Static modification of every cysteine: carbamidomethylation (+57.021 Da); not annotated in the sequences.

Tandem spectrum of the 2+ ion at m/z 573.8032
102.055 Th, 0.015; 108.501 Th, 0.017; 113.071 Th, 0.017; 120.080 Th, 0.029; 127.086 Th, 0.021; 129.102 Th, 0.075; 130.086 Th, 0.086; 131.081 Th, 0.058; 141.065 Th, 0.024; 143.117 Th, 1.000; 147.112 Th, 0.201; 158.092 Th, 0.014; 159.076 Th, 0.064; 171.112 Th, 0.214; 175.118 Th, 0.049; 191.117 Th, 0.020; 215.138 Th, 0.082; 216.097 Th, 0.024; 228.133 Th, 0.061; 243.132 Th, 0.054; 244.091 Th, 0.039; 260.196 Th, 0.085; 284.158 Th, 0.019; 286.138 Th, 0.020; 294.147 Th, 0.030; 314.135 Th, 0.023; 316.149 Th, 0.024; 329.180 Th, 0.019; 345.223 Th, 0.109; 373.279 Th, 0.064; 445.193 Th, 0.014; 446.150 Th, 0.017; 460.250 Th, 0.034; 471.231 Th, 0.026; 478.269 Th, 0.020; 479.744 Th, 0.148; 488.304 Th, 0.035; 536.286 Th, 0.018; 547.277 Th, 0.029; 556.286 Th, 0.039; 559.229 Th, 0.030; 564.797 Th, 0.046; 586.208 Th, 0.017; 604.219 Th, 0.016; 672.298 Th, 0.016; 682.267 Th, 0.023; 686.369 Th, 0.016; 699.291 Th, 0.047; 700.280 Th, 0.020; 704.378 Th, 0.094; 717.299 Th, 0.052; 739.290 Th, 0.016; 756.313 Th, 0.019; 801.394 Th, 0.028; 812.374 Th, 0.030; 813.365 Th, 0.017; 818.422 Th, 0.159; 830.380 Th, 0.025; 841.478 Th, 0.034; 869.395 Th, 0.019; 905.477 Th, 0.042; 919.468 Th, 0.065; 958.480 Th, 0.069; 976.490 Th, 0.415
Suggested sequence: GIGTNESDLIK
Probability correct: 99%
Monoisotopic mass: 1145.5928 Da | Error: -0.8 ppm | Matched intensity: 76% | Bonds covered: 8 of 10 | Organism: Dictyostelium discoideum | Precursor neutral mass: 1145.592 Da | Order not shown by the fragments: G1-I2, E6-S7
Fragment assignments: 147.112 (y(1)), 260.196 (y(2)), 373.279 (y(3)), 488.304 (y(4)), 704.378 (y(6)), 818.422 (y(7)), 919.468 (y(8)), 976.490 (y(9)), 171.112 (b(2)), 228.133 (b(3)), 329.180 (b(4)), 129.102 (y(1)-H2O), 130.086 (y(1)-NH3), 686.369 (y(6)-H2O), 801.394 (y(7)-NH3), 958.480 (y(9)-H2O), 479.744 (y(9)-H2O 2+), 536.286 (y(10)-H2O 2+), 756.313 (b(8)-H2O), 869.395 (b(9)-H2O), 143.117 (a(2)), 564.797 (precursor-H2O 2+), 131.081 (internal GT-CO), 141.065 (internal GT-H2O), 159.076 (internal GT), 216.097 (internal TN), 244.091 (internal NE), 316.149 (internal SDL), 445.193 (internal ESDL), 446.150 (internal NESD), 102.055 (imm E)

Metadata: The study's record names Dictyostelium discoideum and Salmonella enterica subsp. enterica serovar Typhimurium str. 14028S. Proteins were subjected to digestion with trypsin. The measurements used Q Exactive as the mass spectrometer and HCD for fragmentation.